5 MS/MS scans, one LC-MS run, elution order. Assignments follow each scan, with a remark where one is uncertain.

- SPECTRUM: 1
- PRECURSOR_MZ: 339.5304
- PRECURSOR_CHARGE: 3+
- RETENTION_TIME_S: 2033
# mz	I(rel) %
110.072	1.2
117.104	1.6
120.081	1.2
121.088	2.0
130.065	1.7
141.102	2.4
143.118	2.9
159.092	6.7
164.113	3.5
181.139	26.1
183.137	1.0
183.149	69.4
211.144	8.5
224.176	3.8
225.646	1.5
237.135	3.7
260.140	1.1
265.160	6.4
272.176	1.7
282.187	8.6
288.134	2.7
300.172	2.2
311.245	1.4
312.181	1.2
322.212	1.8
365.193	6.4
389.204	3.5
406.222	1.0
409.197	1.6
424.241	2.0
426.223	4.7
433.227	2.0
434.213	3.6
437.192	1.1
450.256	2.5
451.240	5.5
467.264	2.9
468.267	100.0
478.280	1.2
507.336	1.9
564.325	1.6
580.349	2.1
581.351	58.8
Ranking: unknown

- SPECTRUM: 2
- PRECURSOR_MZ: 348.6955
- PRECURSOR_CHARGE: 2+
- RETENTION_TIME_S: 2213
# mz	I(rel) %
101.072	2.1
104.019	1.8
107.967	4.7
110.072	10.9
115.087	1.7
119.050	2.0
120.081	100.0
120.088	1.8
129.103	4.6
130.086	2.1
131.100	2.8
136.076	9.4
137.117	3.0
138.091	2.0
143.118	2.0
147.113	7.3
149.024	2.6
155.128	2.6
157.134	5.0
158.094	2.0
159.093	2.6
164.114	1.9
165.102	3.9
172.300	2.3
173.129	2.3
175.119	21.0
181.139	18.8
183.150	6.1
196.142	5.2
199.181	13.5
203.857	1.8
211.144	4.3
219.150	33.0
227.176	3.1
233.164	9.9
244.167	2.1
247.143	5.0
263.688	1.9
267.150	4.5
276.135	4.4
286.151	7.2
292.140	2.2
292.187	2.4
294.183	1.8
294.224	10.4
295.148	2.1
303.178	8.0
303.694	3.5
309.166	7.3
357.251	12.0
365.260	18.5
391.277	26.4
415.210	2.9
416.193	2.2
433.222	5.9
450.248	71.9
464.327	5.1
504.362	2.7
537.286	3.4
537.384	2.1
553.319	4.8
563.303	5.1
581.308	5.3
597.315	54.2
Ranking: unknown

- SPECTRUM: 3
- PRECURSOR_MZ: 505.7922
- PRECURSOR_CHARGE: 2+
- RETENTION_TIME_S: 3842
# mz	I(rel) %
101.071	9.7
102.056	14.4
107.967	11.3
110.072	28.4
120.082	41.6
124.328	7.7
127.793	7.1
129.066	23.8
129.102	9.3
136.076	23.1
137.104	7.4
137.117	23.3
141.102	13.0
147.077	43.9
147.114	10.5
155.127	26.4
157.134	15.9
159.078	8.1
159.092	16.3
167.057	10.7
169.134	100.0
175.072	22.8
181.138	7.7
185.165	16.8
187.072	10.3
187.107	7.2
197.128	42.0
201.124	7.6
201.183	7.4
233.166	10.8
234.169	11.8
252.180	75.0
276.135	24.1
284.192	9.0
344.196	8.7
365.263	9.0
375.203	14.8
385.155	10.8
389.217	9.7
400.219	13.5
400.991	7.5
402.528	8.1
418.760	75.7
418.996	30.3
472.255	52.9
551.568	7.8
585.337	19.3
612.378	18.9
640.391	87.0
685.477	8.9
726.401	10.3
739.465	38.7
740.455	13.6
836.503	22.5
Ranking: not identified

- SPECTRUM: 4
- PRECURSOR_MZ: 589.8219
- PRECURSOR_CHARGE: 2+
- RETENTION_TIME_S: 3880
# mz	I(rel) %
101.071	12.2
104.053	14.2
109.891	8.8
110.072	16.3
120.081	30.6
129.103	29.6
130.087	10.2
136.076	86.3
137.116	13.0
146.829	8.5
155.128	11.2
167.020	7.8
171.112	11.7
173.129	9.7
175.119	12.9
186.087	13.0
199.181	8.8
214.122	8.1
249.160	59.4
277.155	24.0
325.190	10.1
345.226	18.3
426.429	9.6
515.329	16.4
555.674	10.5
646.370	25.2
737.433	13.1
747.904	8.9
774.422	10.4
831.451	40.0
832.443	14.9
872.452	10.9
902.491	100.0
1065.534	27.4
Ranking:
1) IYAGQMAVLGR [almost certain]
Mass error: +1.3 ppm
Cleavages seen: 7 of 10
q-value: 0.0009
Stretches of unproven order: I1-Y2, A7-V8, L9-G10
What each peak is: 175.119 (y1), 345.226 (y3), 515.329 (y5), 646.370 (y6), 774.422 (y7), 831.451 (y8), 902.491 (y9), 277.155 (b2), 249.160 (a2), 171.112 (int. AV), 186.087 (int. GQ), 101.071 (Q immonium), 104.053 (M immonium), 136.076 (Y immonium)

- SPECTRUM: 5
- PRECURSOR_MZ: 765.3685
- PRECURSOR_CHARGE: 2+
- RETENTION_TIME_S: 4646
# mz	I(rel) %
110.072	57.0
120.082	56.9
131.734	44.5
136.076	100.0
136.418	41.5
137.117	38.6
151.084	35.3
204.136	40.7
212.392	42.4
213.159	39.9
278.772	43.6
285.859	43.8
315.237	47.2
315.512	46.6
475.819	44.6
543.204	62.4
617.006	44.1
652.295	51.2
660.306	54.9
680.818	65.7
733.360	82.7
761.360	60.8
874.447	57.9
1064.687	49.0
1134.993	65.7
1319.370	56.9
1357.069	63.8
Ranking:
1) [-17.0265]-QM[+15.9949]FHIITGPNMGGK [highly likely]
Mass error: +3.8 ppm
Cleavages seen: 5 of 13
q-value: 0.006
Stretches of unproven order: Q1-H4, G8-G12, G13-K14
What each peak is: 204.136 (y2), 660.306 (y7), 761.360 (y8), 874.447 (y9), 543.204 (b4), 110.072 (H immonium), 120.082 (F immonium)

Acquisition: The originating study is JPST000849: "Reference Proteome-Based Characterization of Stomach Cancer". Organism of origin: Homo sapiens. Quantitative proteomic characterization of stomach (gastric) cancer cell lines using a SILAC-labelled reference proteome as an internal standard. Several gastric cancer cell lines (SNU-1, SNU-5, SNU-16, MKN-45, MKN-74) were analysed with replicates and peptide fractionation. The sample: strain: SNU-1; material: cells; health: stomach cancer; fraction: fraction 7. Protease for the digest: trypsin. Mass spectrometer: Q Exactive. Fragmentation method: HCD.